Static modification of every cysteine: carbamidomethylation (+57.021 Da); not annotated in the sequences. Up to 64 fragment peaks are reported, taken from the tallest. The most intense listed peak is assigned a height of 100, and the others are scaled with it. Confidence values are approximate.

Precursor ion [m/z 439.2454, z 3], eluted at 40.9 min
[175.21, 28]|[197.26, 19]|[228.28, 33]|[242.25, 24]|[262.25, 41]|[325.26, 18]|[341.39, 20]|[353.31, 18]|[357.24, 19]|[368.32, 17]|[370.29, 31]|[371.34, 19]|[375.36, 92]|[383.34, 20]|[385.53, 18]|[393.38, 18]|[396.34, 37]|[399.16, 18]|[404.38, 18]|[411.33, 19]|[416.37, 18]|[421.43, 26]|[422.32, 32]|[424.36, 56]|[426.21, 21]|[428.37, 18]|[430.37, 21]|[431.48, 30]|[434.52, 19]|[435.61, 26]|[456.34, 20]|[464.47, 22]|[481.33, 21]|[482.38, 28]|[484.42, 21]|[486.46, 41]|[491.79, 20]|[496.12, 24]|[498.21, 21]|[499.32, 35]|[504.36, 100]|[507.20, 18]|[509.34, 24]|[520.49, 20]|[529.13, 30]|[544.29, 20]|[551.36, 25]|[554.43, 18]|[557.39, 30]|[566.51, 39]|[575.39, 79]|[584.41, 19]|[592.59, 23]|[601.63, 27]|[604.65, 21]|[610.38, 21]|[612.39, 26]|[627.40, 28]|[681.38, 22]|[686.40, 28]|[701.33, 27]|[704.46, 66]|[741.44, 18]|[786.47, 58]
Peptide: LKQIEEAELSR
Chance of being right: 0.98
Modifications: none | Chemical formula: C56H98N16O20 | Monoisotopic mass: 1314.7143 Da | From protein: Plectin isoform X1 (PLEC, A0A6J0ULI9) | Protein's organism: Pogona vitticeps | Observed mass: 1314.714 Da | Order taken from the database: L1-K2, I4-E5
What each peak is:
[175.21, 28] (y1)|[197.26, 19] (?)|[228.28, 33] (?)|[242.25, 24] (b2)|[262.25, 41] (y2)|[325.26, 18] (?)|[341.39, 20] (?)|[353.31, 18] (?)|[357.24, 19] (?)|[368.32, 17] (?)|[370.29, 31] (b3)|[371.34, 19] (?)|[375.36, 92] (y3)|[383.34, 20] (?)|[385.53, 18] (?)|[393.38, 18] (?)|[396.34, 37] (?)|[399.16, 18] (?)|[404.38, 18] (?)|[411.33, 19] (?)|[416.37, 18] (?)|[421.43, 26] (?)|[422.32, 32] (?)|[424.36, 56] (?)|[426.21, 21] (?)|[428.37, 18] (?)|[430.37, 21] (?)|[431.48, 30] (?)|[434.52, 19] (?)|[435.61, 26] (?)|[456.34, 20] (?)|[464.47, 22] (?)|[481.33, 21] (?)|[482.38, 28] (?)|[484.42, 21] (?)|[486.46, 41] (?)|[491.79, 20] (?)|[496.12, 24] (?)|[498.21, 21] (?)|[499.32, 35] (?)|[504.36, 100] (y4)|[507.20, 18] (?)|[509.34, 24] (?)|[520.49, 20] (?)|[529.13, 30] (?)|[544.29, 20] (?)|[551.36, 25] (?)|[554.43, 18] (?)|[557.39, 30] (?)|[566.51, 39] (?)|[575.39, 79] (y5)|[584.41, 19] (?)|[592.59, 23] (?)|[601.63, 27] (?)|[604.65, 21] (?)|[610.38, 21] (?)|[612.39, 26] (b5)|[627.40, 28] (?)|[681.38, 22] (?)|[686.40, 28] (?)|[701.33, 27] (?)|[704.46, 66] (y6)|[741.44, 18] (b6)|[786.47, 58] (?)

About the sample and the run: Taxonomy: Pogona vitticeps. Protein digestion was performed with trypsin. MS used: Orbitrap Fusion Lumos. Fragments were measured at unit resolution, so match them within 0.5 m/z.